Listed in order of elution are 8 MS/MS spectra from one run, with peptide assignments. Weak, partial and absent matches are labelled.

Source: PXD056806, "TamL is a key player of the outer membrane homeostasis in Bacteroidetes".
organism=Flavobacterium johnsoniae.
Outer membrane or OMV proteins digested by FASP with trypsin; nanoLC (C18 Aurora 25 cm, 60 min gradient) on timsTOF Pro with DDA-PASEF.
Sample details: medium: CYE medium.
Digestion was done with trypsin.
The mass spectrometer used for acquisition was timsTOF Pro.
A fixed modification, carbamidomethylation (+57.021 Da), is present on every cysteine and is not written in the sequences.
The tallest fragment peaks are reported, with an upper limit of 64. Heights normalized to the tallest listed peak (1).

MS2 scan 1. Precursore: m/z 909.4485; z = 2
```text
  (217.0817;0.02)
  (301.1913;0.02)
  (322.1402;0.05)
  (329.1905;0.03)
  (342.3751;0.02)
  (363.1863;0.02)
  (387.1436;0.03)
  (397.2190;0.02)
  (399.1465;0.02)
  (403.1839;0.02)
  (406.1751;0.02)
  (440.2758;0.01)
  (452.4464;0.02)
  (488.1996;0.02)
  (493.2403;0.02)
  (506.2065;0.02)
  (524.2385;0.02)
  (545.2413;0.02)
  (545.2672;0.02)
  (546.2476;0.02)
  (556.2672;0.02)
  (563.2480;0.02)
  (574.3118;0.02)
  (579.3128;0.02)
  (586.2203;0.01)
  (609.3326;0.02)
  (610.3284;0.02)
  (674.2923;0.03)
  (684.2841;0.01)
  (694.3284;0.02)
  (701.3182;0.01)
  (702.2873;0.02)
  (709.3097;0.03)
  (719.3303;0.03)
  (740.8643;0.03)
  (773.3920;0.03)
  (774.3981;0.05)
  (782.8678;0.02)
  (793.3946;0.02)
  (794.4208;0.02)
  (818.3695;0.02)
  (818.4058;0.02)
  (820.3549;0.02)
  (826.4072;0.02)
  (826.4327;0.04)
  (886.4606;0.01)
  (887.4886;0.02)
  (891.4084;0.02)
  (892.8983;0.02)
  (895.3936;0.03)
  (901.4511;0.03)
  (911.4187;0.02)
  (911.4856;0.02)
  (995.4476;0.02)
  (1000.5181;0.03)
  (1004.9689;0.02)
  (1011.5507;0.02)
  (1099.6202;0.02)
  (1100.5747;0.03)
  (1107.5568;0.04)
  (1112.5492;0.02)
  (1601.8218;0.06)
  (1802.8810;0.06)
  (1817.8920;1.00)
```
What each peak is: 610.3284 [y5], 773.3920 [y6], 886.4606 [y7], 1000.5181 [y8], 1601.8218 [y14], 217.0817 [b2], 506.2065 [b5], 719.3303 [b7], 818.4058 [b8], 387.1436 [b4-18], 488.1996 [b5-18], 701.3182 [b7-18], 702.2873 [b7-17], 1817.8920 [prec]
What it could be: {"SESTTNVVNIYGN(deam)YKK": "30%", "another sequence or form": "70%"}

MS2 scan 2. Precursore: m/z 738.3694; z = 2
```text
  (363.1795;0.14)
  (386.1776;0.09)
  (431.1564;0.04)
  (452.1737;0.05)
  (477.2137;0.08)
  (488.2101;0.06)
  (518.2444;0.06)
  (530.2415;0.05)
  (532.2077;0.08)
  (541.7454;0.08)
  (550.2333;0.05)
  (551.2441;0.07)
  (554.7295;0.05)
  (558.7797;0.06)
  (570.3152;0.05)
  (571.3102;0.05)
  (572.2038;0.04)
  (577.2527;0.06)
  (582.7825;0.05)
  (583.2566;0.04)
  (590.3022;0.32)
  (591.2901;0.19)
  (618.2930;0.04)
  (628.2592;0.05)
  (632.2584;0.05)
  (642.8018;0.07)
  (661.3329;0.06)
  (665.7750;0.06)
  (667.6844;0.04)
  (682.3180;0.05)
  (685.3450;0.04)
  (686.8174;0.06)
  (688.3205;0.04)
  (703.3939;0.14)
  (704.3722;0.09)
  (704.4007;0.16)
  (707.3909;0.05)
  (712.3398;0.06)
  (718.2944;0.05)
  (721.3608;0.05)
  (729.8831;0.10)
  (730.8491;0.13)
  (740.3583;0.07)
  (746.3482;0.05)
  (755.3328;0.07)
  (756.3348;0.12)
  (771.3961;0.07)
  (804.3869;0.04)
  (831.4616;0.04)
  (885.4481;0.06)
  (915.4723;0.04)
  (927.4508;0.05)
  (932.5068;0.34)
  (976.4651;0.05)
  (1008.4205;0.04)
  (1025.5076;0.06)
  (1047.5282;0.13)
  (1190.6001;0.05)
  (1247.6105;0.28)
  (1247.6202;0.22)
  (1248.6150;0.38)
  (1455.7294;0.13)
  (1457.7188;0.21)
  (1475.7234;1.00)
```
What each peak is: 363.1795 [y3], 590.3022 [y5], 703.3939 [y6], 831.4616 [y7], 932.5068 [y8], 1190.6001 [y11], 1247.6202 [y12], 915.4723 [y8-17], 558.7797 [y10-17^2], 628.2592 [b7-17], 755.3328 [b8-18], 1475.7234 [prec]
What it could be: {"IN(deam)GGSNTQLLNGMR": "70%", "INGGSN(deam)TQLLNGMR": "25%"}
The peaks do not settle the modification site.

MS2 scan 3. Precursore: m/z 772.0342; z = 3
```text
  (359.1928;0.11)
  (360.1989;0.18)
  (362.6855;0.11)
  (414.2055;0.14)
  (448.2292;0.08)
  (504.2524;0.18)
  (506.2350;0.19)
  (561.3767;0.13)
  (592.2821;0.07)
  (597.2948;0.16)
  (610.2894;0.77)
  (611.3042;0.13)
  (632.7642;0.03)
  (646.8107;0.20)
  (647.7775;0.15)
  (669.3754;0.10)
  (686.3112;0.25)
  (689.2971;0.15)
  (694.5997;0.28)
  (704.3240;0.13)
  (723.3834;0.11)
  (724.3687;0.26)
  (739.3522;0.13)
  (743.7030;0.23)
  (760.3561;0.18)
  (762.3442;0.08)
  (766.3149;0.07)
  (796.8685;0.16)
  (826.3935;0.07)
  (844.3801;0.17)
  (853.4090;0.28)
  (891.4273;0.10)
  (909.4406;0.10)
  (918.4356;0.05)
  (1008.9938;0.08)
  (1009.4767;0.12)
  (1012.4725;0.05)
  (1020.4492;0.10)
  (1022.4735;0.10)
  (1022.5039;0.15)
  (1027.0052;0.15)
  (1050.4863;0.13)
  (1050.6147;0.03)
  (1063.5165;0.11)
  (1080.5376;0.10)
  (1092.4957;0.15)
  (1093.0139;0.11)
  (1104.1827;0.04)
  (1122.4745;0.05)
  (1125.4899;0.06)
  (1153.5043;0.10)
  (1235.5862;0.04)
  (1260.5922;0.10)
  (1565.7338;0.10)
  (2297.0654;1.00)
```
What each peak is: 360.1989 [y3], 610.2894 [y5], 723.3834 [y6], 1022.5039 [y9], 1050.4863 [y19^2], 359.1928 [b4], 1122.4745 [b10], 1235.5862 [b11], 646.8107 [b12^2], 739.3522 [b14^2], 592.2821 [y5-18], 891.4273 [y8-17], 1092.4957 [y20-17^2], 504.2524 [b5-18], 844.3801 [b16-17^2]
What it could be: {"LTGSYYHNAN(deam)LGNANIYSANR": "55%", "LTGSYYHN(deam)ANLGNANIYSANR": "35%", "another sequence or form": "10%"}
The peaks do not settle the modification site.
Organism: Flavobacterium johnsoniae

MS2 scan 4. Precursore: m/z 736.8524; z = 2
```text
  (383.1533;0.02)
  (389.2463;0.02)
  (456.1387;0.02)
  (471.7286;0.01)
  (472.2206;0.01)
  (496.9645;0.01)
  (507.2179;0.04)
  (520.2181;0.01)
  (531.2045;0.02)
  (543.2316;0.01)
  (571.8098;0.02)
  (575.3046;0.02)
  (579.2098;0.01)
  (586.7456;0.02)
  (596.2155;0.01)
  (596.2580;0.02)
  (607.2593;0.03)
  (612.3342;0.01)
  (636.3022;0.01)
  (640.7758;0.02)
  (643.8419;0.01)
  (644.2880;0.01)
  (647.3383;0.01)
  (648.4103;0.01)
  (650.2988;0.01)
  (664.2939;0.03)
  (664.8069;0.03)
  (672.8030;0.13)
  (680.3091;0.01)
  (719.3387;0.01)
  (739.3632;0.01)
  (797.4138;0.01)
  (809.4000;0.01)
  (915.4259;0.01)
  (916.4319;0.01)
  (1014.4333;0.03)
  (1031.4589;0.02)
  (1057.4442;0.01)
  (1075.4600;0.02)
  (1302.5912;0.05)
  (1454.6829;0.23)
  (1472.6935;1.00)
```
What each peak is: 389.2463 [y3], 575.3046 [y5], 809.4000 [y7], 1075.4600 [y9], 1302.5912 [y11], 664.2939 [b6], 1057.4442 [y9-18], 586.7456 [y10-17^2], 636.3022 [a6], 1472.6935 [prec]
What it could be: {"GLLNDIYADAEIK, carrying a calcium ion in place of two protons (+37.947 Da) at an undetermined site": "40%", "another sequence or form": "60%"}

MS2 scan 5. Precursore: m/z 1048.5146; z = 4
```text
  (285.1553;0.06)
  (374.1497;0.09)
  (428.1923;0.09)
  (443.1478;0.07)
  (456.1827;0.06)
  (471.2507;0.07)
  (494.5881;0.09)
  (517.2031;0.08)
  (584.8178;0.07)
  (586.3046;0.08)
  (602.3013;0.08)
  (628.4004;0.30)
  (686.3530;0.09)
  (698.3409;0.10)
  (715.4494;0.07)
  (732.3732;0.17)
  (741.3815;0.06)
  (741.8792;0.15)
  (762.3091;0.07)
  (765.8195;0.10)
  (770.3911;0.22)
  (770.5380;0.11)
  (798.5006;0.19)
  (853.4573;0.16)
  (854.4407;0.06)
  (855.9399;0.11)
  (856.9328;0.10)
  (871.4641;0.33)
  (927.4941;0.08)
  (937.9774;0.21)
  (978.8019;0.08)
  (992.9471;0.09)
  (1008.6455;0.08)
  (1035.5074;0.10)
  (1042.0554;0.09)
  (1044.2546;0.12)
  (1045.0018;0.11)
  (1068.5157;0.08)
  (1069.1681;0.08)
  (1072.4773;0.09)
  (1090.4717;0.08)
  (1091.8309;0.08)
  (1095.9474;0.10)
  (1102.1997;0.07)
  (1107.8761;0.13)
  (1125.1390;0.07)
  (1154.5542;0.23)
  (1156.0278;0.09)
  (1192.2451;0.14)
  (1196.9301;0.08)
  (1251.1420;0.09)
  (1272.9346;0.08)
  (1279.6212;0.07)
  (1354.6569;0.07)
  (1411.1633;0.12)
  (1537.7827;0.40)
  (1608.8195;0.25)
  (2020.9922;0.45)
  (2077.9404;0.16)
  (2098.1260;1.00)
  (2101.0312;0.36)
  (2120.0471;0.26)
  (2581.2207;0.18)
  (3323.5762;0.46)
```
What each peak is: 628.4004 [y6], 584.8178 [y11^2], 741.3815 [y14^2], 494.5881 [y14^3], 855.9399 [y17^2], 2020.9922 [y19], 2120.0471 [y20], 1411.1633 [y26^2], 978.8019 [y27^3], 285.1553 [b3], 471.2507 [b5], 602.3013 [b6], 871.4641 [b9], 732.3732 [y14-18^2], 698.3409 [b7-17], 853.4573 [b9-18], 854.4407 [b9-17], 1044.2546 [prec-17^4]
What it could be: {"NGLVSMLGVTNGNLNQSNEEVFYTAGPN(deam)TNTTHSPSILAK": "30%", "NGLVSMLGVTN(deam)GNLNQSNEEVFYTAGPNTNTTHSPSILAK": "20%", "NGLVSMLGVTNGNLN(deam)QSNEEVFYTAGPNTNTTHSPSILAK": "10%", "NGLVSMLGVTNGNLNQSN(deam)EEVFYTAGPNTNTTHSPSILAK": "5%", "another sequence or form": "35%"}
The peaks do not settle the modification site.

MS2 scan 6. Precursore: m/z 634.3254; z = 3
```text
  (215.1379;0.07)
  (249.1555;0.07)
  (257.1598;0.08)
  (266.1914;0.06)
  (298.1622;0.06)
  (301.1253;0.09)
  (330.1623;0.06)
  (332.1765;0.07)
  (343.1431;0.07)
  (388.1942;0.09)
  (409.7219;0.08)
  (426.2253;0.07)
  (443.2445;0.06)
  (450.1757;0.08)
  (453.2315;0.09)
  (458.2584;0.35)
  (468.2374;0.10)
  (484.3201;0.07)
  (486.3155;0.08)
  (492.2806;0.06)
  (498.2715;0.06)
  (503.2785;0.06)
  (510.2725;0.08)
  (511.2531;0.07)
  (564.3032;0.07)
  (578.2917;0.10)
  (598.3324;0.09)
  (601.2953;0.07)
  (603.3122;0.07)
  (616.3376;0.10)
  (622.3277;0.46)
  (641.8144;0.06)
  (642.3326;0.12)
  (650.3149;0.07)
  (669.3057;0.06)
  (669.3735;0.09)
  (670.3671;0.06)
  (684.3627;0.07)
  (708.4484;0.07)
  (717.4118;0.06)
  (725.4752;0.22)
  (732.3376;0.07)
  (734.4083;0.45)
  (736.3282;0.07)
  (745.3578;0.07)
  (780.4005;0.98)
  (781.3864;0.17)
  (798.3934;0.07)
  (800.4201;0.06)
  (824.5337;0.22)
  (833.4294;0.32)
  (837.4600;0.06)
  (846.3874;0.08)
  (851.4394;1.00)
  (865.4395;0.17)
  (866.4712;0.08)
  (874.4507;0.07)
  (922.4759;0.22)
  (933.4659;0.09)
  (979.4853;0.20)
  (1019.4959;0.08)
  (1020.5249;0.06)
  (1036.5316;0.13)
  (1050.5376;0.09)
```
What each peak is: 598.3324 [y4], 669.3735 [y5], 780.4005 [y6], 851.4394 [y7], 426.2253 [y7^2], 922.4759 [y8], 1036.5316 [y9], 458.2584 [b4], 734.4083 [b6], 865.4395 [b7], 979.4853 [b8], 1050.5376 [b9], 833.4294 [y7-18], 453.2315 [y8-17^2], 1019.4959 [y9-17], 603.3122 [b5-18], 798.3934 [b14-18^2]
What it could be: {"SKEIYLMNAAE(-h2o)AYFLR": "90%"}
PTMs: dehydration on E11
Formula: C88H133N21O24S
Bond coverage: 8 of 15
Organism: Flavobacterium johnsoniae
Residues whose order the peaks leave open: S1-I4, Y5-L6, Y13-R16

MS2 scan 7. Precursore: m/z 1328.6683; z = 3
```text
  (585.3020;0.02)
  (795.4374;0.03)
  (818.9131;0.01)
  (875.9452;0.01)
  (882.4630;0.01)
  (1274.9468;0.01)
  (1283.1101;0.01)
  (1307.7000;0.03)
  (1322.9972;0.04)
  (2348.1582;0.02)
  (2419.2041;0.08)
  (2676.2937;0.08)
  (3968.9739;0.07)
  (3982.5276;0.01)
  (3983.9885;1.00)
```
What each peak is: 585.3020 [y5], 795.4374 [y7], 882.4630 [y8], 1307.7000 [y12], 818.9131 [y16^2], 2348.1582 [b22], 2419.2041 [b23], 1322.9972 [prec-17^3], 3983.9885 [prec]
What it could be: {"TTVTNFGLAHVANVDPFYN(deam)TALAGSNPNLTSPLSFGFK": "15%", "TTVTN(deam)FGLAHVANVDPFYNTALAGSNPNLTSPLSFGFK": "15%", "TTVTNFGLAHVAN(deam)VDPFYNTALAGSNPNLTSPLSFGFK": "15%", "another sequence or form": "55%"}
The peaks do not settle the modification site.

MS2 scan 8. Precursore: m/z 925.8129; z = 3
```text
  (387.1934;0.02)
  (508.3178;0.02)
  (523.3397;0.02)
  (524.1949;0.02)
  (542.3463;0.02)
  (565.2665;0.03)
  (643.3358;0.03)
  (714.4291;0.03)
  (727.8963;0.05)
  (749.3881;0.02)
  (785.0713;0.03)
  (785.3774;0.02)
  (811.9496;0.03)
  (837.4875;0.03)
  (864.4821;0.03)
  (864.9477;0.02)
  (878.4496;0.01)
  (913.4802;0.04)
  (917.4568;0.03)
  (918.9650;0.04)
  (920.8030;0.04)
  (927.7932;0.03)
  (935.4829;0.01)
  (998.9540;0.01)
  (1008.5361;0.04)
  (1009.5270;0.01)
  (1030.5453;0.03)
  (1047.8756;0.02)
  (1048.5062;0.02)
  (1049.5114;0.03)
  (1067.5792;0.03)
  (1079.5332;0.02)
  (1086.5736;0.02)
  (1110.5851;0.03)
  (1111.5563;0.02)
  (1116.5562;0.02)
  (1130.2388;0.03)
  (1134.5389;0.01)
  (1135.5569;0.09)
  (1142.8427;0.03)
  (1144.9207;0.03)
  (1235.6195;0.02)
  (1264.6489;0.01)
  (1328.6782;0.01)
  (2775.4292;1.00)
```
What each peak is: 508.3178 [y4], 1134.5389 [y10], 1030.5453 [y19^2], 387.1934 [b3], 643.3358 [b11^2], 864.9477 [b16^2], 1264.6489 [b23^2], 1116.5562 [y10-18], 913.4802 [b18-17^2], 2775.4292 [prec]
What it could be: {"EKESELKVN(deam)QVGLSVSGGFDYFITK": "10%", "EKESELKVNQVGLSVSGGFDYFITK picked at isotope +1": "10%", "EKESELKVNQ(deam)VGLSVSGGFDYFITK": "5%", "another sequence or form": "75%"}